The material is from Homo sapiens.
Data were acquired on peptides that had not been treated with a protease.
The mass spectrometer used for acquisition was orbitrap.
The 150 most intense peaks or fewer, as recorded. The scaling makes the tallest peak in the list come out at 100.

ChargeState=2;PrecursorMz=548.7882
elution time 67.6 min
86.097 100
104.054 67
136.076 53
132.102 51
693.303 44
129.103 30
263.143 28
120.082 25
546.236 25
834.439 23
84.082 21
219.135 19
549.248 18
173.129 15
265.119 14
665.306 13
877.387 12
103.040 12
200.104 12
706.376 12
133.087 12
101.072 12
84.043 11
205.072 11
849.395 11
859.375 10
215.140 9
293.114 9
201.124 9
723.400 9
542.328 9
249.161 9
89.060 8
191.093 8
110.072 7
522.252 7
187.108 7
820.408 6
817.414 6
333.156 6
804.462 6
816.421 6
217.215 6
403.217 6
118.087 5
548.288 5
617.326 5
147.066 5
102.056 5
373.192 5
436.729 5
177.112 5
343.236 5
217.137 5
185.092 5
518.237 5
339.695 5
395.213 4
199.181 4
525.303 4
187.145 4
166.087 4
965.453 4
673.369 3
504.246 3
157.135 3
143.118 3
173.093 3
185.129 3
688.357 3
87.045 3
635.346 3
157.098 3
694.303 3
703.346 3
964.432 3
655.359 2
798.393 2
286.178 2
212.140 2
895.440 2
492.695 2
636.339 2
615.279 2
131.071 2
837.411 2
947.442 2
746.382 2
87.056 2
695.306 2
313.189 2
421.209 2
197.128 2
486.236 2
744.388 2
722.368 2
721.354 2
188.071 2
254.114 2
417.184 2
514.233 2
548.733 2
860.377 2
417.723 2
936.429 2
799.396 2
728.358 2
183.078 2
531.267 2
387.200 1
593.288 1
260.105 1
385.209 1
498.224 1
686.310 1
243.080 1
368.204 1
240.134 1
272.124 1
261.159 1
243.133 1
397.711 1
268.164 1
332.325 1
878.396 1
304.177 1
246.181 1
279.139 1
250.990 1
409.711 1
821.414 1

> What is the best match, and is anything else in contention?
{"YEKTIAQMI": "99%"}

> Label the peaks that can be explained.
immonium E-H2O (84.043), immonium K-NH3 (84.082), immonium L/I (86.097), immonium Q (101.072), immonium E (102.056), immonium M (104.054), y1 (132.102), immonium Y (136.076), int(IA-CO) (157.135), int(IA) (185.129), int(TI-CO) (187.145), int(TI-H2O) (197.128), int(AQ) (200.104), int(TI) (215.140), int(QM) (260.105), y2 (263.143), a2 (265.119), int(TIA) (286.178), b2 (293.114), int(IAQ) (313.189), int(KTI) (343.236), y3-H2O (373.192), b7++ (417.723), b3 (421.209), b4-H2O (504.246), b4 (522.252), b5-H2O (617.326), b5 (635.346), b6 (706.376), y7 (804.462), b7-H2O (816.421), b7-NH3 (817.414), b7 (834.439)

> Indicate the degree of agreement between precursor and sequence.
The expected m/z is 548.7890, making the error -1.4 ppm.

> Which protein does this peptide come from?
Transforming acidic coiled-coil-containing protein 1 (TACC1, O75410), residues 645 to 653; it is shared, with other genes numbering 1.